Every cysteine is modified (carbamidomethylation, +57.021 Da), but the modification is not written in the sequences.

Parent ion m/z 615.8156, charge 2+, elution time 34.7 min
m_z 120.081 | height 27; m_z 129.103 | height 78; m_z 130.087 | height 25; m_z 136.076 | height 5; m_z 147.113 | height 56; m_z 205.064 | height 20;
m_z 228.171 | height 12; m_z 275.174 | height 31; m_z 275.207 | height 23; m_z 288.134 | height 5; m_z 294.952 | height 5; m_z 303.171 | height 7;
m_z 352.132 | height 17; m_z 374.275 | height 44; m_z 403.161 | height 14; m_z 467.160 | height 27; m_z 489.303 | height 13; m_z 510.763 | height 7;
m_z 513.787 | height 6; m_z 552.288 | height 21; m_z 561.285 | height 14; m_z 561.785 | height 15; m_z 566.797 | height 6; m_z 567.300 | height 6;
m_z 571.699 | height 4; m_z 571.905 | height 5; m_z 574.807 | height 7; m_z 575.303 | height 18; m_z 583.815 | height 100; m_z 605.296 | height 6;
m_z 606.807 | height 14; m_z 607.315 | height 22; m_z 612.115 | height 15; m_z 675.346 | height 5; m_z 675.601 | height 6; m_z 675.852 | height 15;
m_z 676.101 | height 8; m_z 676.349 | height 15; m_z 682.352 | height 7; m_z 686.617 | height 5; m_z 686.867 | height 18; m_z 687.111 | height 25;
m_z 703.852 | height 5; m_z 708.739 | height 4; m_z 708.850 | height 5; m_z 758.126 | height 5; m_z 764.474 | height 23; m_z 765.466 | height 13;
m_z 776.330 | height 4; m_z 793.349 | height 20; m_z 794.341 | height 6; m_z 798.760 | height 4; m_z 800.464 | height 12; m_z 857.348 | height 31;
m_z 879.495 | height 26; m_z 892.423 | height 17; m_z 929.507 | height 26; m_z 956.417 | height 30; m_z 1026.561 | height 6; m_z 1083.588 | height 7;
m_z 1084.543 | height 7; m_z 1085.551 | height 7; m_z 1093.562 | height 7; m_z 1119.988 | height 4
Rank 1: M(ox)GFDFKDVKK (99%)
Elemental formula: C56H87N13O16S
Calculated monoisotopic mass: 1229.6114 Da
Bond coverage: 8 of 9
Protein's organism: Homo sapiens
Neutral mass: 1229.617 Da
Order not shown by the fragments: F5-K6
Identified fragments: 120.081 -> imm. F; 129.103 -> y1-H2O; 130.087 -> y1-NH3; 147.113 -> y1; 205.064 -> b2; 275.207 -> y2; 288.134 -> b3-CH4SO; 352.132 -> b3; 374.275 -> y3; 403.161 -> b4-CH4SO; 467.160 -> b4; 489.303 -> y4; 513.787 -> y8^2+; 583.815 -> p-CH4SO^2+; 606.807 -> p-H2O^2+; 764.474 -> y6; 793.349 -> b7-CH4SO; 857.348 -> b7; 879.495 -> y7; 892.423 -> b8-CH4SO; 956.417 -> b8; 1026.561 -> y8; 1083.588 -> y9

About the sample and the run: Source species: Homo sapiens. Cleaved with trypsin. Fragmentation used: HCD.